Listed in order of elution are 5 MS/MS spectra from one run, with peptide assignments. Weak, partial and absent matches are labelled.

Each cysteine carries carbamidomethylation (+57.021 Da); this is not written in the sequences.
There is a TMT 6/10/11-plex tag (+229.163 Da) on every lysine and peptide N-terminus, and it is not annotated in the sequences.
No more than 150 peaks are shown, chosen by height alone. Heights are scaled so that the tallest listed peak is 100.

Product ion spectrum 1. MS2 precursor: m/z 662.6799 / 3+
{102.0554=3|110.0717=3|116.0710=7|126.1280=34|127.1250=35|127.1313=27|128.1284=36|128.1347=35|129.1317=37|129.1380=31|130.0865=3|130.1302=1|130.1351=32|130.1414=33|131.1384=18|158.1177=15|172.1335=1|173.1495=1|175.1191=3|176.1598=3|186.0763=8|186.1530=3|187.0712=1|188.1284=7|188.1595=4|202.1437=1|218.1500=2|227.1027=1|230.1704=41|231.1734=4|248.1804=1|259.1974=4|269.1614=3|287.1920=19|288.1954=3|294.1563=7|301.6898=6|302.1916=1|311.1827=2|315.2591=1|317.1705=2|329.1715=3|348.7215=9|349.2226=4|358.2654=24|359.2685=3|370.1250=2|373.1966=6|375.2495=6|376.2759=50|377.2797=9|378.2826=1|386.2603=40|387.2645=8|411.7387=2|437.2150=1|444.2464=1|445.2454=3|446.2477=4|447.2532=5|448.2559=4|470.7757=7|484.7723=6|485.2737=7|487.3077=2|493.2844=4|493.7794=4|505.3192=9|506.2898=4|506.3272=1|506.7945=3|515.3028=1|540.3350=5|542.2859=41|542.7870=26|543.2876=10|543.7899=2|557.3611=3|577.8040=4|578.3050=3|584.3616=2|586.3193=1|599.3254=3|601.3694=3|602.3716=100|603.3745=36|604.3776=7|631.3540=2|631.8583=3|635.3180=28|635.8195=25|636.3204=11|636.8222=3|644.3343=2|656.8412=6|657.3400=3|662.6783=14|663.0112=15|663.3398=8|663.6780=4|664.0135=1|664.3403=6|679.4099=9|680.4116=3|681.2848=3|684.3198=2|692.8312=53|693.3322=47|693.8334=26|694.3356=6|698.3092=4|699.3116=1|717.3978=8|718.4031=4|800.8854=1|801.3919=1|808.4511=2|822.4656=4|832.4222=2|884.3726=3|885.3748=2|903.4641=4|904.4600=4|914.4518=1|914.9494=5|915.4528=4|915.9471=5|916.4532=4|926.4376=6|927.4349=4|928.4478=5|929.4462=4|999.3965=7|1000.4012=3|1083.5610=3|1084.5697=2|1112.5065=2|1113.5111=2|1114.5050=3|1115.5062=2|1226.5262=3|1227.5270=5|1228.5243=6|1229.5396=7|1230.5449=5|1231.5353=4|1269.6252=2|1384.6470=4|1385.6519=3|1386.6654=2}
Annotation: 376.2759 y1 +K, 505.3192 y2 +E, 602.3716 y3 +P, 301.6898 y3++, 717.3978 y4 +D, 832.4222 y5 +D, 903.4641 y6 +A, 800.8854 y12++, 287.1920 b1 +G, 386.2603 b2 +V, 540.3350 b4 +PG, 348.7215 b5++ +R, 484.7723 b7++ +EE[Methyl], 1083.5610 b8 +D, 542.2859 b8++, 577.8040 b9++ +A, 1269.6252 b10 +D, 635.3180 b10++, 1384.6470 b11 +D, 692.8312 b11++, 487.3077 y2-H2O, 584.3616 y3-H2O, 679.4099 b5-NH3, 808.4511 b6-NH3, 684.3198 b11-NH3++, 259.1974 a1, 358.2654 a2, 662.6783 prec+++, 187.0712 internal-DA, 227.1027 internal-PE, 311.1827 internal-PGR, 698.3092 internal-PGREE[Methyl]D, 102.0554 immonium E, 230.1704 intact tag, 126.1280 tag reporter, 127.1250 tag reporter, 127.1313 tag reporter, 128.1284 tag reporter, 128.1347 tag reporter, 129.1317 tag reporter, 129.1380 tag reporter, 130.1302 tag reporter, 130.1351 tag reporter, 130.1414 tag reporter, 131.1384 tag reporter, 231.1734 intact tag isotope, 288.1954 b1 isotope, 302.1916 y3++ isotope, 349.2226 b5++ isotope, 359.2685 a2 isotope, 377.2797 y1 isotope, 378.2826 y1 2nd isotope, 387.2645 b2 isotope, 485.2737 b7++ isotope, 506.3272 y2 isotope, 542.7870 b8++ isotope, 543.2876 b8++ 2nd isotope, 543.7899 b8++ 3rd isotope, 578.3050 b9++ isotope, 603.3745 y3 isotope, 604.3776 y3 2nd isotope, 635.8195 b10++ isotope, 636.3204 b10++ 2nd isotope, 636.8222 b10++ 3rd isotope, 663.0112 prec+++ isotope, 663.3398 prec+++ 2nd isotope, 663.6780 prec+++ 3rd isotope, 680.4116 b5-NH3 isotope, 693.3322 b11++ isotope, 693.8334 b11++ 2nd isotope, 694.3356 b11++ 3rd isotope, 699.3116 internal-PGREE[Methyl]D isotope, 718.4031 y4 isotope, 801.3919 y12++ isotope, 904.4600 y6 isotope, 1084.5697 b8 isotope, 1385.6519 b11 isotope, 1386.6654 b11 2nd isotope
Assignment: GVPGREE[Methyl]DADDPEK
Reliability: 50%
Other candidates: GVPGRE[Methyl]EDADDPEK, 40%
Localization is not certain.

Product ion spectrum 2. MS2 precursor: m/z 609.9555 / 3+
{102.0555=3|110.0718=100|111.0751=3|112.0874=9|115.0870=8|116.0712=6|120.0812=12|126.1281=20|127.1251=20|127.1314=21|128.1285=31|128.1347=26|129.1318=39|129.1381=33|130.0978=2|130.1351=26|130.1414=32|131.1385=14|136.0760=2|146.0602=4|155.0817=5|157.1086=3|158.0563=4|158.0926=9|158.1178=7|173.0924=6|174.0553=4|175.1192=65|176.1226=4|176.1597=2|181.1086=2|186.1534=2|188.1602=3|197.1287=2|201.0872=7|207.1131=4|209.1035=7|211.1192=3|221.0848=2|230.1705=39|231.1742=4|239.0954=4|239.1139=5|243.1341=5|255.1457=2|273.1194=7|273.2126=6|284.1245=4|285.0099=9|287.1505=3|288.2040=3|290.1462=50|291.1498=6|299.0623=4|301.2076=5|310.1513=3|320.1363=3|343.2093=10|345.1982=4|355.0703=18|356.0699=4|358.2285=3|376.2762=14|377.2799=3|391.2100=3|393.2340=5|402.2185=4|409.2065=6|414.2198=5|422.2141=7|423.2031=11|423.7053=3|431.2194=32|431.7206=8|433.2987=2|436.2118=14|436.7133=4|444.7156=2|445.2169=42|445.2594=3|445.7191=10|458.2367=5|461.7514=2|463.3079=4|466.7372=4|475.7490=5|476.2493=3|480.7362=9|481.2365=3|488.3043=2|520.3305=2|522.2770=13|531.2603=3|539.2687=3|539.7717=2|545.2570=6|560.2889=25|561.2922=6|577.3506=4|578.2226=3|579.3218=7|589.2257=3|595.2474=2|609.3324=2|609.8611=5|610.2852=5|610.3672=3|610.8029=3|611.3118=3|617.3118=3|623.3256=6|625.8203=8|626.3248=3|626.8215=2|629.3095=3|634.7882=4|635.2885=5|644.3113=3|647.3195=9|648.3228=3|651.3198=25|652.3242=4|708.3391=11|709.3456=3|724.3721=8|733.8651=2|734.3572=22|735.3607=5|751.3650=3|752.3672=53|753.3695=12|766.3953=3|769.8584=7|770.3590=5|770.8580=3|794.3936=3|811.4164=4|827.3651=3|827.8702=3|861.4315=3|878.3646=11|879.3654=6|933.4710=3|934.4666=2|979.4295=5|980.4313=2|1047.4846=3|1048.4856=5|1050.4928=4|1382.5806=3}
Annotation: 175.1192 y1 +R, 290.1462 y2 +D, 595.2474 y4 +W[Trp->Kynurenin]D, 878.3646 y7 +PGE, 634.7882 y10++ +SFR, 301.2076 b1 +A, 358.2285 b2 +G, 445.2594 b3 +S, 560.2889 b4 +D, 647.3195 b5 +S, 794.3936 b6 +F, 475.7490 b7++ +R, 617.3118 b10++ +PGE, 769.8584 b12++ +W[Trp->Kynurenin]D, 827.3651 b13++ +D, 157.1086 y1-H2O, 158.0926 y1-NH3, 273.1194 y2-NH3, 578.2226 y4-NH3, 629.3095 b5-H2O, 933.4710 b7-NH3, 273.2126 a1, 766.3953 a6, 284.1245 internal-PGE, 391.2100 internal-SFR, 589.2257 internal-PGEW[Trp->Kynurenin]D, 102.0555 immonium E, 112.0874 immonium R-NH3, 120.0812 immonium F, 230.1705 intact tag, 126.1281 tag reporter, 127.1251 tag reporter, 127.1314 tag reporter, 128.1285 tag reporter, 128.1347 tag reporter, 129.1318 tag reporter, 129.1381 tag reporter, 130.1351 tag reporter, 130.1414 tag reporter, 131.1385 tag reporter, 176.1226 y1 isotope, 231.1742 intact tag isotope, 291.1498 y2 isotope, 476.2493 b7++ isotope, 561.2922 b4 isotope, 635.2885 y10++ isotope, 648.3228 b5 isotope, 770.3590 b12++ isotope, 770.8580 b12++ 2nd isotope, 827.8702 b13++ isotope, 879.3654 y7 isotope, 934.4666 b7-NH3 isotope
Assignment: AGSDSFRPGEW[Trp->Kynurenin]DDR
Reliability: 90%
Other candidates: none
Mass error: +3.3 ppm; Bond coverage: 10 of 13

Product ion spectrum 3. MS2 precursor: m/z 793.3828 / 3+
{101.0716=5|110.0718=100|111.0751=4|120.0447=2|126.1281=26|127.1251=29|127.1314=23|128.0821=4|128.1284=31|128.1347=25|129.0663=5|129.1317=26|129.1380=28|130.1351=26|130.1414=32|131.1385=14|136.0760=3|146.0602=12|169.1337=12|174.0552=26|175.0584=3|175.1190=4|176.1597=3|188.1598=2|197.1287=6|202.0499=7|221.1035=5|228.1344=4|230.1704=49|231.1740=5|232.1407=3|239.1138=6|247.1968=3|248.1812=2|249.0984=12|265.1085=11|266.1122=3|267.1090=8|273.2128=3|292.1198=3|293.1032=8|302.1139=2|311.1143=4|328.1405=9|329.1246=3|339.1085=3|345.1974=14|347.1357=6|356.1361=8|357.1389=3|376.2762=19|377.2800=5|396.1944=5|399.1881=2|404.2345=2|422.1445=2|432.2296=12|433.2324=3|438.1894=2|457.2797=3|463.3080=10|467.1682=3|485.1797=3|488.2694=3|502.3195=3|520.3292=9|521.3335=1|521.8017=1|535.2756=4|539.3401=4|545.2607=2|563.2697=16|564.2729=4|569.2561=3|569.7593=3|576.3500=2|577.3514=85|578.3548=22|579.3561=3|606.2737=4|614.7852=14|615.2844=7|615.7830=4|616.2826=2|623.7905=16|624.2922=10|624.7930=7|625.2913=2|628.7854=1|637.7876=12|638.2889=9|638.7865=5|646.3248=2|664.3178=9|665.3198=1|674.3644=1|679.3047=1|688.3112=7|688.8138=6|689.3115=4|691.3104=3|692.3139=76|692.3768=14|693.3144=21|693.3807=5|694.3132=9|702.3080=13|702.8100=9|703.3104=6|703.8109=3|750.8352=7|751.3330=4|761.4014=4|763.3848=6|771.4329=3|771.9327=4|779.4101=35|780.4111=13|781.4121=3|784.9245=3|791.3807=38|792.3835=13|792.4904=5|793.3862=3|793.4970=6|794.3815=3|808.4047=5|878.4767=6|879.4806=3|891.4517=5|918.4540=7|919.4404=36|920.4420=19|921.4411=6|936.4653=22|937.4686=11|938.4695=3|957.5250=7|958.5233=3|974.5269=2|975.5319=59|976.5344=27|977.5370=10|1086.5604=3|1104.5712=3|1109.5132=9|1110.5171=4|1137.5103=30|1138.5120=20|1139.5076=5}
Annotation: 376.2762 y1 +K, 463.3080 y2 +S, 520.3292 y3 +G, 577.3514 y4 +G, 692.3768 y5 +D, 779.4101 y6 +S, 878.4767 y7 +V, 975.5319 y8 +P, 488.2694 y8++, 1104.5712 y9 +E, 345.1974 b1 +D, 432.2296 b2 +S, 563.2697 b3 +M, 692.3139 b4 +E, 791.3807 b5 +V, 919.4404 b6 +Q, 1137.5103 b7 +W[Dioxidation], 637.7876 b8++ +H, 702.3080 b9++ +E, 750.8352 b10++ +P, 502.3195 y3-H2O, 674.3644 y5-H2O, 761.4014 y6-H2O, 957.5250 y8-H2O, 1086.5604 y9-H2O, 545.2607 b3-H2O, 628.7854 b8-H2O++, 404.2345 a2, 535.2756 a3, 664.3178 a4, 763.3848 a5, 1109.5132 a7, 793.3862 prec+++, 169.1337 internal-PV-CO, 197.1287 internal-PV, 228.1344 internal-VQ, 239.1138 internal-HE-CO, 249.0984 internal-HE-H2O, 267.1090 internal-HE, 328.1405 internal-W[Dioxidation]H-CO, 347.1357 internal-QW[Dioxidation], 356.1361 internal-W[Dioxidation]H, 399.1881 internal-PVSD, 467.1682 internal-W[Dioxidation]HE-H2O, 485.1797 internal-W[Dioxidation]HE, 101.0716 immonium Q, 110.0718 immonium H, 230.1704 intact tag, 126.1281 tag reporter, 127.1251 tag reporter, 127.1314 tag reporter, 128.1284 tag reporter, 128.1347 tag reporter, 129.1317 tag reporter, 129.1380 tag reporter, 130.1351 tag reporter, 130.1414 tag reporter, 131.1385 tag reporter, 111.0751 immonium H isotope, 231.1740 intact tag isotope, 357.1389 internal-W[Dioxidation]H isotope, 377.2800 y1 isotope, 433.2324 b2 isotope, 521.3335 y3 isotope, 564.2729 b3 isotope, 578.3548 y4 isotope, 579.3561 y4 2nd isotope, 638.2889 b8++ isotope, 638.7865 b8++ 2nd isotope, 665.3198 a4 isotope, 693.3144 b4 isotope, 693.3807 y5 isotope, 694.3132 b4 2nd isotope, 702.8100 b9++ isotope, 703.3104 b9++ 2nd isotope, 703.8109 b9++ 3rd isotope, 751.3330 b10++ isotope, 780.4111 y6 isotope, 781.4121 y6 2nd isotope, 792.3835 b5 isotope, 879.4806 y7 isotope, 920.4420 b6 isotope, 921.4411 b6 2nd isotope, 958.5233 y8-H2O isotope, 976.5344 y8 isotope, 977.5370 y8 2nd isotope, 1110.5171 a7 isotope, 1138.5120 b7 isotope, 1139.5076 b7 2nd isotope
Assignment: DSMEVQW[Dioxidation]HEPVSDGGSK
Reliability: 90%
Other candidates: none
Mass error: +0.2 ppm; Bond coverage: 16 of 16

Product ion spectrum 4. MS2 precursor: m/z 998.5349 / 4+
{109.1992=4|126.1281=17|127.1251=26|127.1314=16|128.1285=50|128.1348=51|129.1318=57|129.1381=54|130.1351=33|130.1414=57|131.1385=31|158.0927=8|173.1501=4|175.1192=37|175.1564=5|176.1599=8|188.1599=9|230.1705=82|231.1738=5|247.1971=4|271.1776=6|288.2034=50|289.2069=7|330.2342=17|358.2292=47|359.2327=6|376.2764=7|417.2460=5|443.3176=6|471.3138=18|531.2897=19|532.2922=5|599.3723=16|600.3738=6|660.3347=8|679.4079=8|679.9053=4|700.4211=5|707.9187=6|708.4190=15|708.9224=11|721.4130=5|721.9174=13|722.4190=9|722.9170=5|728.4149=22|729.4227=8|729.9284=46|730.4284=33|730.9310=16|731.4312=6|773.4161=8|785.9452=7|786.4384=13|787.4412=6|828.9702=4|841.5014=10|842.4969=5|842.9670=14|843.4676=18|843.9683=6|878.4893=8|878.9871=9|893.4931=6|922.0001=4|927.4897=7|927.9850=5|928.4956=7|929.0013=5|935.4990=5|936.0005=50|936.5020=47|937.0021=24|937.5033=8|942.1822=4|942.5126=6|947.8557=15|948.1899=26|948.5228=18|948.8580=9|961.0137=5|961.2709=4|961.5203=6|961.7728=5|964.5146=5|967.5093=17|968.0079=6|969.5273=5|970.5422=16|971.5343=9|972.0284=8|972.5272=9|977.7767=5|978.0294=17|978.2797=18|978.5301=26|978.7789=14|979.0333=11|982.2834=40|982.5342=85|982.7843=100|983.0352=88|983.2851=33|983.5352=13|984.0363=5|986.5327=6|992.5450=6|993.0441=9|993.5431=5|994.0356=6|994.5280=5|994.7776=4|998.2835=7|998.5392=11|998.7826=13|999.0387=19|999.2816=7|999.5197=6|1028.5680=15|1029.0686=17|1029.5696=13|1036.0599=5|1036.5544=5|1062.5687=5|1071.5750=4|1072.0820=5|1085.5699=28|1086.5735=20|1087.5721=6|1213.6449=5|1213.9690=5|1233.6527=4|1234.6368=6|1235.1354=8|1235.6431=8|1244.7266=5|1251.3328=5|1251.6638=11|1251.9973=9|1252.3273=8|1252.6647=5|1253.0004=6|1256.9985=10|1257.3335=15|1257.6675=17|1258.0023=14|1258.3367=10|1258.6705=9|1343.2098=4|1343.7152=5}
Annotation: 175.1192 y1 +R, 288.2034 y2 +L, 417.2460 y3 +E, 531.2897 y4 +N, 660.3347 y5 +E, 773.4161 y6 +L, 1244.7266 y8 +NK, 679.4079 y9++ +I, 729.9284 y10++ +T, 358.2292 b1 +Q, 471.3138 b2 +L, 599.3723 b3 +Q, 728.4149 b4 +E, 841.5014 b5 +L, 970.5422 b6 +E, 1085.5699 b7 +D, 721.9174 b8++ +K, 785.9452 b9++ +Q, 842.9670 b10++ +N, 878.4893 b11++ +A, 936.0005 b12++ +D, 992.5450 b13++ +I, 1036.0599 b14++ +S, 1071.5750 b15++ +A, 158.0927 y1-NH3, 271.1776 y2-NH3, 721.4130 y10-NH3++, 927.4897 b12-NH3++, 1062.5687 b15-H2O++, 330.2342 a1, 443.3176 a2, 700.4211 a4, 982.2834 prec-CH4SO++++, 998.2835 prec++++, 230.1705 intact tag, 126.1281 tag reporter, 127.1251 tag reporter, 127.1314 tag reporter, 128.1285 tag reporter, 128.1348 tag reporter, 129.1318 tag reporter, 129.1381 tag reporter, 130.1351 tag reporter, 130.1414 tag reporter, 131.1385 tag reporter, 231.1738 intact tag isotope, 289.2069 y2 isotope, 359.2327 b1 isotope, 532.2922 y4 isotope, 600.3738 b3 isotope, 679.9053 y9++ isotope, 722.4190 b8++ isotope, 722.9170 b8++ 2nd isotope, 729.4227 b4 isotope, 730.4284 y10++ isotope, 730.9310 y10++ 2nd isotope, 731.4312 y10++ 3rd isotope, 843.4676 b10++ isotope, 843.9683 b10++ 2nd isotope, 878.9871 b11++ isotope, 927.9850 b12-NH3++ isotope, 936.5020 b12++ isotope, 937.0021 b12++ 2nd isotope, 937.5033 b12++ 3rd isotope, 982.5342 prec-CH4SO++++ isotope, 982.7843 prec-CH4SO++++ 2nd isotope, 983.0352 prec-CH4SO++++ 3rd isotope, 993.0441 b13++ isotope, 993.5431 b13++ 2nd isotope, 998.5392 prec++++ isotope, 998.7826 prec++++ 2nd isotope, 999.0387 prec++++ 3rd isotope, 1036.5544 b14++ isotope, 1072.0820 b15++ isotope, 1086.5735 b7 isotope, 1087.5721 b7 2nd isotope
Assignment: QLQELEDKQNADISAM[Oxidation]QDTINKLENELR isolated at M+1
Reliability: 98%
Other candidates: none
Bond coverage: 24 of 27

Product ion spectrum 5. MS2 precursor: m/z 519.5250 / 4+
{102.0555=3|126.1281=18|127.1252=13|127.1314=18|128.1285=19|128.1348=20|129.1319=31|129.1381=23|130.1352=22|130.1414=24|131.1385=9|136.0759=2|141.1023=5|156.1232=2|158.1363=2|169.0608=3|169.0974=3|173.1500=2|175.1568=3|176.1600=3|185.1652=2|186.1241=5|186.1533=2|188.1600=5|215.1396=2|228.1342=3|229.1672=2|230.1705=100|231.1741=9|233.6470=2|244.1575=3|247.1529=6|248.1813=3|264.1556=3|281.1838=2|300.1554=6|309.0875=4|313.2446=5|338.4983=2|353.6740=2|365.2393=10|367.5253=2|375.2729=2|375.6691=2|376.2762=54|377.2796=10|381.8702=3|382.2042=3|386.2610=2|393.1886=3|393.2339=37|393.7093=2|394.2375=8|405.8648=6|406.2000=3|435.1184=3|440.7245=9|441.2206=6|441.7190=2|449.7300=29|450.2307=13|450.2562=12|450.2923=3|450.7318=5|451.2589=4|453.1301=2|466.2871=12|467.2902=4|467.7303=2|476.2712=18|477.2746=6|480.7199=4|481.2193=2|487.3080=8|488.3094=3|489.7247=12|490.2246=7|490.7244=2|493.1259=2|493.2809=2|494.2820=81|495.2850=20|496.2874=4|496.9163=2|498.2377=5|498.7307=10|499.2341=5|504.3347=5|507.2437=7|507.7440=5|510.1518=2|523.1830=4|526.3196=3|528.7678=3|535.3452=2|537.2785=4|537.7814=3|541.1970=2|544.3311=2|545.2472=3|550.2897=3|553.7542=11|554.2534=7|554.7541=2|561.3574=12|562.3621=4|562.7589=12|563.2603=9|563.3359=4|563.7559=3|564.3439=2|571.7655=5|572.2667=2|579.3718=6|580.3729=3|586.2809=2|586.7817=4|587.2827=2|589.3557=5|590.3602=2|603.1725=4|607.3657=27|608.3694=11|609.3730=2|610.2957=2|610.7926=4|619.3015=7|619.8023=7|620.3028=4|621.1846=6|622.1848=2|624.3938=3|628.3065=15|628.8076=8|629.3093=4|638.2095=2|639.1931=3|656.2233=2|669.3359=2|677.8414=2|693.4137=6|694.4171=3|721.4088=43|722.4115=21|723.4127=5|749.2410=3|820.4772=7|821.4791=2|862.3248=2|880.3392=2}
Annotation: 376.2762 y1 +K, 504.3347 y2 +Q, 561.3574 y3 +G, 281.1838 y3++, 393.1886 y5++ +GE[Cation:Ca], 449.7300 y6++ +L, 507.2437 y7++ +D, 571.7655 y8++ +E, 628.3065 y9++ +L, 677.8414 y10++ +V, 393.2339 b1 +Y, 494.2820 b2 +T, 607.3657 b3 +L, 721.4088 b4 +N, 820.4772 b5 +V, 487.3080 y2-NH3, 244.1575 y2-NH3++, 544.3311 y3-NH3, 440.7245 y6-H2O++, 441.2206 y6-NH3++, 498.2377 y7-H2O++, 498.7307 y7-NH3++, 562.7589 y8-H2O++, 619.3015 y9-H2O++, 476.2712 b2-H2O, 589.3557 b3-H2O, 365.2393 a1, 466.2871 a2, 579.3718 a3, 693.4137 a4, 215.1396 internal-TL, 228.1342 internal-LN, 453.1301 internal-DLGE[Cation:Ca], 102.0555 immonium E, 136.0759 immonium Y, 230.1705 intact tag, 126.1281 tag reporter, 127.1252 tag reporter, 127.1314 tag reporter, 128.1285 tag reporter, 128.1348 tag reporter, 129.1319 tag reporter, 129.1381 tag reporter, 130.1352 tag reporter, 130.1414 tag reporter, 131.1385 tag reporter, 231.1741 intact tag isotope, 377.2796 y1 isotope, 394.2375 b1 isotope, 441.7190 y6-NH3++ isotope, 450.2307 y6++ isotope, 450.7318 y6++ 2nd isotope, 467.2902 a2 isotope, 477.2746 b2-H2O isotope, 488.3094 y2-NH3 isotope, 495.2850 b2 isotope, 496.2874 b2 2nd isotope, 499.2341 y7-NH3++ isotope, 507.7440 y7++ isotope, 562.3621 y3 isotope, 563.2603 y8-H2O++ isotope, 572.2667 y8++ isotope, 580.3729 a3 isotope, 590.3602 b3-H2O isotope, 608.3694 b3 isotope, 609.3730 b3 2nd isotope, 619.8023 y9-H2O++ isotope, 620.3028 y9-H2O++ 2nd isotope, 628.8076 y9++ isotope, 629.3093 y9++ 2nd isotope, 694.4171 a4 isotope, 722.4115 b4 isotope, 723.4127 b4 2nd isotope, 821.4791 b5 isotope
Assignment: YTLNVLEDLGEGQK with a calcium ion in place of two protons (+37.947 Da) (unlocalised)
Reliability: 90%
Other candidates: none

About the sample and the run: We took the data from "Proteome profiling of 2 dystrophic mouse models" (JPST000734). organism=Mus musculus. Sample conditions: strain: C57BL/6 background; material: tibialis anterior muscle; health: mixed: healthy and Duchenne muscular dystrophy models; multiplexed genotypes: wild type, mdx, mdx52 (3 mice each); fraction: IEF fraction 29. The protease here was trypsin. Acquisition details: instrument Q Exactive, fragmentation HCD.